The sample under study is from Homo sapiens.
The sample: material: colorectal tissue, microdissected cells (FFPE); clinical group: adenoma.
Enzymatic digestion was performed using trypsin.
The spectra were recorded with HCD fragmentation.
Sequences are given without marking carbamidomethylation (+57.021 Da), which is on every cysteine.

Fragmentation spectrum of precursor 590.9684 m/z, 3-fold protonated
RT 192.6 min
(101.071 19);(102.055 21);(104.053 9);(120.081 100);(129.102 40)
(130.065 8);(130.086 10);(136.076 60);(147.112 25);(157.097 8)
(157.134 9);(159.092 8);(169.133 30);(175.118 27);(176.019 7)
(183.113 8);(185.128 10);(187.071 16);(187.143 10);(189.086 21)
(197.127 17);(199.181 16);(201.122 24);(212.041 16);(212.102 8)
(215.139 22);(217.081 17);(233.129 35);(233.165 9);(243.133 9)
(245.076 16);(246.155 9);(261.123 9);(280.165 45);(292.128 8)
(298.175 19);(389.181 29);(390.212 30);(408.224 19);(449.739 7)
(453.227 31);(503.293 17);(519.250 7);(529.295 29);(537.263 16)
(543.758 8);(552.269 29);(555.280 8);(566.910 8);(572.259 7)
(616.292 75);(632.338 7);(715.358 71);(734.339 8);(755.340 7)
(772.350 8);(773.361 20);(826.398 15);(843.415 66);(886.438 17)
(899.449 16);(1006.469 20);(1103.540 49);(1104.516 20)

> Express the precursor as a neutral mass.
Subtract 1.00728 from the m/z and multiply the result by 3: 1769.883 Da.

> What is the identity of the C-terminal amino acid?
Arginine, i.e. R.

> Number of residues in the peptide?
It contains 15 residues.

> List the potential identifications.
EGAPVTLPYQVYFMR
Match probability: 99%

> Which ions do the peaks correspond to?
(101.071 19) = imm Q;(102.055 21) = a1;(104.053 9) = imm M;(120.081 100) = imm F;(129.102 40) = none
(130.065 8) = none;(130.086 10) = none;(136.076 60) = imm Y;(147.112 25) = none;(157.097 8) = none
(157.134 9) = none;(159.092 8) = none;(169.133 30) = internal PV-CO;(175.118 27) = y1;(176.019 7) = none
(183.113 8) = internal VT-H2O;(185.128 10) = none;(187.071 16) = b2;(187.143 10) = internal TL-CO;(189.086 21) = none
(197.127 17) = internal PV;(199.181 16) = none;(201.122 24) = internal VT;(212.041 16) = none;(212.102 8) = none
(215.139 22) = internal TL;(217.081 17) = none;(233.129 35) = internal PY-CO;(233.165 9) = none;(243.133 9) = none
(245.076 16) = none;(246.155 9) = none;(261.123 9) = internal PY;(280.165 45) = internal PVT-H2O;(292.128 8) = internal YQ
(298.175 19) = internal PVT;(389.181 29) = internal PYQ;(390.212 30) = none;(408.224 19) = none;(449.739 7) = none
(453.227 31) = y3;(503.293 17) = none;(519.250 7) = none;(529.295 29) = none;(537.263 16) = b6-H2O
(543.758 8) = y8-NH3(2+);(552.269 29) = y8(2+);(555.280 8) = b6;(566.910 8) = none;(572.259 7) = none
(616.292 75) = y4;(632.338 7) = none;(715.358 71) = y5;(734.339 8) = none;(755.340 7) = none
(772.350 8) = none;(773.361 20) = none;(826.398 15) = y6-NH3;(843.415 66) = y6;(886.438 17) = none
(899.449 16) = none;(1006.469 20) = y7;(1103.540 49) = y8;(1104.516 20) = none

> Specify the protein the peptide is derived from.
Unconventional myosin-VIIb (MYO7B, Q6PIF6), residues 1878 to 1892.

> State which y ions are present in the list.
y1, y3, y4, y5, y6, y7 and y8.

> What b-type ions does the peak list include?
b2 and b6.

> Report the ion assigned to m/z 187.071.
Ion: b2. m/z: 187.071. Corresponds to the first 2 residues (EG), charge 1+.